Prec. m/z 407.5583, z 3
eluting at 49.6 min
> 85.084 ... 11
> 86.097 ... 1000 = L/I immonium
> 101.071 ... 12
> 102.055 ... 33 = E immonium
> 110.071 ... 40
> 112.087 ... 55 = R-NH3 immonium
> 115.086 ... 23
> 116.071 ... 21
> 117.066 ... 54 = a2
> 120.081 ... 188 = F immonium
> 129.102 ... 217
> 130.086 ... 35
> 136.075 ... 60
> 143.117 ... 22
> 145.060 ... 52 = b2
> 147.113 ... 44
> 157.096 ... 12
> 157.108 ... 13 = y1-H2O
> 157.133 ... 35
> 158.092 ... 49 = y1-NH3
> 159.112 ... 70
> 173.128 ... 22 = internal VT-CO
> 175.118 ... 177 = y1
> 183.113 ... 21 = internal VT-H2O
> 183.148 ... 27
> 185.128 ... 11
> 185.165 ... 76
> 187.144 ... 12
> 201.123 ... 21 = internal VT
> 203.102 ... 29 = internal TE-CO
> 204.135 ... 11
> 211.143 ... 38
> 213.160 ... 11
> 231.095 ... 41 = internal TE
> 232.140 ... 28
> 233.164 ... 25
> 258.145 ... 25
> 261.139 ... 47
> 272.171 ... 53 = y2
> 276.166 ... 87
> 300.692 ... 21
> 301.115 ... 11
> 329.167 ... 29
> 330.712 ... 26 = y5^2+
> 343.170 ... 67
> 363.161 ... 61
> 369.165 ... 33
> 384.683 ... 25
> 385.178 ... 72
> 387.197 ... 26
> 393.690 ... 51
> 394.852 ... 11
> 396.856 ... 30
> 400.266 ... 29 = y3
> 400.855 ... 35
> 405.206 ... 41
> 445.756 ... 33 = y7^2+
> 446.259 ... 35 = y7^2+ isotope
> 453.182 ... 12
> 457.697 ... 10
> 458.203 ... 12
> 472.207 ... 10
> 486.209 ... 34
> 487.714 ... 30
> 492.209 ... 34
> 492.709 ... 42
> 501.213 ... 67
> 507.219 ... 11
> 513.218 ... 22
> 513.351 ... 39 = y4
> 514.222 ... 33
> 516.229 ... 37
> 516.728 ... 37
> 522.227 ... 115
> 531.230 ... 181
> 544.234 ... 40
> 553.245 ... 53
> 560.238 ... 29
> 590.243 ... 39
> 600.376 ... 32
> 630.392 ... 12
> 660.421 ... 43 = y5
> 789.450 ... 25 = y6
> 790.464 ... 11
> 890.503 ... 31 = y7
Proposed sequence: SGSVTEFLKPR - 0.99
Modified residues: none
Monoisotopic mass: 1219.6561 Da
Mass error: -2.5 ppm
Bonds covered: 8 of 10
Observed mass: 1219.653 Da
Stretches of unproven order: S1-G2, S3-V4

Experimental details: Enzyme used for proteolysis: trypsin. MS/MS acquired on Q Exactive.